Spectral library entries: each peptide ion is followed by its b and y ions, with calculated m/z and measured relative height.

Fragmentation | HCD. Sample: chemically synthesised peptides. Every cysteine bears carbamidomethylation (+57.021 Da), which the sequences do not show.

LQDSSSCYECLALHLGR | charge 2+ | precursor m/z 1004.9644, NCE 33
• [175.119:17] "y1"
• [232.140:60] "y2"
• [242.150:43] "b2"
• [345.224:51] "y3"
• [357.177:43] "b3"
• [444.209:4] "b4"
• [470.263:18] "y8 2+"
• [482.283:100] "y4"
• [595.367:44] "y5"
• [666.405:56] "y6"
• [696.332:4] "y11 2+"
• [779.489:18] "y7"
• [826.880:10] "y14 2+"
• [939.519:46] "y8"
• [948.422:3] "y16 2+"
• [1068.562:44] "y9"
• [1231.625:35] "y10"
• [1391.656:22] "y11"
• [1478.688:26] "y12"
• [1565.720:10] "y13"
• [1652.752:4] "y14"

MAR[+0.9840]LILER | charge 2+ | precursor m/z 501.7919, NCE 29
• [175.119:17] "y1"
• [203.085:32] "b2"
• [304.162:11] "y2"
• [322.211:3] "y5 2+"
• [360.170:20] "b3"
• [400.753:7] "y6 2+"
• [417.246:38] "y3"
• [530.330:63] "y4"
• [643.414:100] "y5"
• [800.499:21] "y6"
• [871.536:11] "y7"

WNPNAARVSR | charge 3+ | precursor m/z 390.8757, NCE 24
• [175.119:2] "y1"
• [301.130:3] "b2"
• [330.201:1] "y6 2+"
• [387.222:4] "y7 2+"
• [435.749:100] "y8 2+"
• [492.770:34] "y9 2+"
• [498.754:2] "b9 2+"

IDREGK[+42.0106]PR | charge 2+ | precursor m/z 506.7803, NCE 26
• [175.119:3] "y1"
• [229.118:1] "b2"
• [272.172:7] "y2"
• [385.219:3] "b3"
• [392.725:100] "y6 2+"
• [450.238:3] "y7 2+"
• [499.299:9] "y4"
• [514.262:5] "b4"
• [628.341:8] "y5"
• [741.389:12] "b6"

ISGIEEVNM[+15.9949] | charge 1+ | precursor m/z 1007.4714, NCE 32
• [166.053:27] "y1"
• [201.123:9] "b2"
• [258.145:44] "b3"
• [280.096:100] "y2"
• [371.229:14] "b4"
• [379.165:27] "y3"
• [500.271:24] "b5"
• [629.314:29] "b6"
• [728.383:11] "b7"